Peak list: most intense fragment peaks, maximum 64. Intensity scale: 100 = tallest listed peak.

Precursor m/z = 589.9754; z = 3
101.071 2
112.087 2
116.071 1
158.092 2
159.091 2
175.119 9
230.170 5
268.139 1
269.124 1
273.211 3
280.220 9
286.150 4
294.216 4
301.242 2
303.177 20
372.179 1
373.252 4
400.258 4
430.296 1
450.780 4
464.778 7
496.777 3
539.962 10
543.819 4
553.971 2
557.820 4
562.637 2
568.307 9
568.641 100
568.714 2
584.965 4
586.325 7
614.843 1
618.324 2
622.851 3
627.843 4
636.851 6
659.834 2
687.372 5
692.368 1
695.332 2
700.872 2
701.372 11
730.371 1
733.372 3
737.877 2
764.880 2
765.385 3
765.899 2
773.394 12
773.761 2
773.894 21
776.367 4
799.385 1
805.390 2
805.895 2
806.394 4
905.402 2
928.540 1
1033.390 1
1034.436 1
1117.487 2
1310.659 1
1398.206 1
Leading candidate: (tmt)-K(tmt)M(ox)EEWGTEQR (confidence 99%)
Formula: C70[13C]8H124N18[15N]2O24S | Error: +0.9 ppm | Intensity explained: 49% | Cleavages seen: 6 of 9 | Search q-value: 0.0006 | Measured neutral mass: 1766.904 Da
Annotated peaks: immonium Q 101.071, immonium R-NH3 112.087, y1-NH3 158.092, immonium W 159.091, y1 175.119, whole tag 230.170, y2-NH3 286.150, b1 2+ 294.216, y2 303.177, b4 2+ 496.777, precursor-CH4SO 3+ 568.641, b6 2+ 618.324, b8 2+ 733.372, y6 776.367, y7 905.402, y9-CH4SO 1117.487

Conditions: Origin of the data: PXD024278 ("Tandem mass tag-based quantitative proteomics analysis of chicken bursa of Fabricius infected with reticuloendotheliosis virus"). This one is from Gallus gallus. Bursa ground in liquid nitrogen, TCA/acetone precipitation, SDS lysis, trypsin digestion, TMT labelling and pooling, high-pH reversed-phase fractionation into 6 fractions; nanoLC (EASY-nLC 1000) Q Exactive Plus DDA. Conditions of this sample: strain: specific-pathogen-free chicken; material: bursa of Fabricius; fraction: 5. Proteins were digested with trypsin. Spectra were recorded on Q Exactive Plus using HCD fragmentation.